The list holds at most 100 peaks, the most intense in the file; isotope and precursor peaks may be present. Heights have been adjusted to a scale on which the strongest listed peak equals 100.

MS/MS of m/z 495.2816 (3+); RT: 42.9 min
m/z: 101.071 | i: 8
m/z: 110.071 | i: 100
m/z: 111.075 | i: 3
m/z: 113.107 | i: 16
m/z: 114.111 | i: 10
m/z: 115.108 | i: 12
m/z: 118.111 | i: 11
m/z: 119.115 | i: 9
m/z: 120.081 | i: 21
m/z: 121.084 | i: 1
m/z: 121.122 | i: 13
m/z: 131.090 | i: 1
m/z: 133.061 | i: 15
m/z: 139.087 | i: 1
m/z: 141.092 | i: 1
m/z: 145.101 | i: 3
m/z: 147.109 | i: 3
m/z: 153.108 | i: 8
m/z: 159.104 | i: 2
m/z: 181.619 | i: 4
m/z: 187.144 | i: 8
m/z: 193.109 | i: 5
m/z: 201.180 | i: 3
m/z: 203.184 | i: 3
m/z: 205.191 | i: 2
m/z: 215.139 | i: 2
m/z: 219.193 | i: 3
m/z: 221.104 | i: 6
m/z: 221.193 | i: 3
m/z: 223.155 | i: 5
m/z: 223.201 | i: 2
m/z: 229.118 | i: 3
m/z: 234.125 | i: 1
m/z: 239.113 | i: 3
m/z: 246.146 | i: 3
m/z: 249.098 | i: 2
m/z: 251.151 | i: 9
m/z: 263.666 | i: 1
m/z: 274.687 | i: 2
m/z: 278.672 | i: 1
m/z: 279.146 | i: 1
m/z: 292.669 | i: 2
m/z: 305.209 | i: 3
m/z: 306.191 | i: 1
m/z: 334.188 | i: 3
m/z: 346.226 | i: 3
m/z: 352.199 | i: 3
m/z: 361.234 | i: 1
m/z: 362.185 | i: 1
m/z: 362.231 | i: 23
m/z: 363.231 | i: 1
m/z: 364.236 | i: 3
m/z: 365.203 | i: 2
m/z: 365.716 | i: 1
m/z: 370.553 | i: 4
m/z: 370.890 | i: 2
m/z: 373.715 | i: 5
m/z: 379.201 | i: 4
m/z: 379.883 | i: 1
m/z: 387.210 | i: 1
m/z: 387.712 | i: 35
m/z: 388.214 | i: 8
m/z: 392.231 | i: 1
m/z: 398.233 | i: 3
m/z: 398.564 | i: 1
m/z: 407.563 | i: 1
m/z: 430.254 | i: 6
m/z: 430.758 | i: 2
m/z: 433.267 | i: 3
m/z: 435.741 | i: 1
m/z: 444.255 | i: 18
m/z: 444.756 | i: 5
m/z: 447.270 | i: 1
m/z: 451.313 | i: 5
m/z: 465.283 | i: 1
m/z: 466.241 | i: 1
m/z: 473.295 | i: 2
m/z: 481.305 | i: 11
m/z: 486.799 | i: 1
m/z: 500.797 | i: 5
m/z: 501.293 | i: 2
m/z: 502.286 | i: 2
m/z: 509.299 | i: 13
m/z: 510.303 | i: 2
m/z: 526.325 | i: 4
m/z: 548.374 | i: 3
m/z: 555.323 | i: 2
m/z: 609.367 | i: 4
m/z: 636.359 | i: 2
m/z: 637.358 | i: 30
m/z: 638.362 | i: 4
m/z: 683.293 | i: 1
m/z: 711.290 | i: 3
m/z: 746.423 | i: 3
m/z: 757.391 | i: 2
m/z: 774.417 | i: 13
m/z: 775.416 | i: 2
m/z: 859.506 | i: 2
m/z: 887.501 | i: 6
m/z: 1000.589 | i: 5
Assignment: (itraq8)-GFQHC(cam)VK(itraq8) 0.90
Mods: an iTRAQ 8-plex tag on the N-terminus, carbamidomethylation on C5 and an iTRAQ 8-plex tag on K7; Calculated monoisotopic mass: 1482.8227 Da; Precursor error: +0.2 ppm; Bond coverage: 5 of 6; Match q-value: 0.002; Order not fixed by the main ion series: C5-V6
Peak labels:
* 101.071 = Q immonium
* 110.071 = H immonium
* 111.075 = H immonium isotope
* 113.107 = reporter
* 114.111 = reporter
* 115.108 = reporter
* 118.111 = reporter
* 119.115 = reporter
* 121.122 = reporter
* 305.209 = cleaved tag
* 362.231 = b1
* 363.231 = b1 isotope
* 379.201 = b4-NH3++
* 387.712 = b4++
* 388.214 = b4++ isotope
* 451.313 = y1
* 481.305 = a2
* 509.299 = b2
* 510.303 = b2 isotope
* 609.367 = a3
* 637.358 = b3
* 638.362 = b3 isotope
* 746.423 = a4
* 757.391 = b4-NH3
* 774.417 = b4
* 775.416 = b4 isotope

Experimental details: The biological source of the sample is Capra hircus. Recorded for this sample: strain: Anhui white goat; material: ovary; itraq mix: prepubertal and pubertal ovaries. Digestion was done with trypsin. Data acquired on Q Exactive HF.